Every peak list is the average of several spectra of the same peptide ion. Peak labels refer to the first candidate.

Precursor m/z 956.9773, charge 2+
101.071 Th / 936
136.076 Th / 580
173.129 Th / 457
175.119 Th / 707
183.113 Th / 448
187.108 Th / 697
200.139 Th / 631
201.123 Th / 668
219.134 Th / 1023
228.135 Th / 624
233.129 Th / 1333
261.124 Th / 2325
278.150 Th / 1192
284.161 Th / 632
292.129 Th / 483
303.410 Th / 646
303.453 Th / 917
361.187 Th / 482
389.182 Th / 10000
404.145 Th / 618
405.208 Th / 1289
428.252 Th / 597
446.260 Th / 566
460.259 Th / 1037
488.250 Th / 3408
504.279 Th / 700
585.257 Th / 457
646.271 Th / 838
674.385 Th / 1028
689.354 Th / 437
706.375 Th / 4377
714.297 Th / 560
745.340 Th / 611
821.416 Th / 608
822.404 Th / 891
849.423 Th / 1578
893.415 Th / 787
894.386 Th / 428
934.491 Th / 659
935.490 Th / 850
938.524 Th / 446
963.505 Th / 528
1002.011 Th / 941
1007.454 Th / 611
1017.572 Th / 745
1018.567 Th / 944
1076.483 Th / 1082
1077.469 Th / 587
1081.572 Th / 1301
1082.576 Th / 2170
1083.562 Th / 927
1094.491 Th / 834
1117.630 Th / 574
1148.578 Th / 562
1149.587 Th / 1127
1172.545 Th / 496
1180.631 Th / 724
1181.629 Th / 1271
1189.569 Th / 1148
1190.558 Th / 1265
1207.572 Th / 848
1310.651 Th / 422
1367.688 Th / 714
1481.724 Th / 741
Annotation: 101.07 is imm Q | 136.08 is imm Y | 201.12 is y2-H2O+ | 219.13 is y2+ | 389.18 is int(PYQ) | 428.25 is y4-H2O+ | 446.26 is y4+ | 488.25 is int(PYQV) | 689.35 is y6-NH3+ | 706.38 is y6+ | 893.42 is b9+ | 1007.45 is b10+ | 1076.48 is b11-H2O+ | 1077.47 is b11-NH3+ | 1094.49 is b11+ | 1189.57 is b12-H2O+ | 1190.56 is b12-NH3+ | 1207.57 is b12+
Call: IVGGYTC(cam)AANSIPYQVSL
Probability correct: 90%
Modified residues: carbamidomethylation on C7; Molecular formula: C85H133N21O27S; Calculated mass: 1911.9400 Da; Explained intensity: 44%; Bond coverage: 6 of 17; Order not fixed by the main ion series: I1-A9, P13-Y14, Q15-V16, S17-L18

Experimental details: Biological source: Escherichia coli. Tandem mass spectra were obtained by HCD.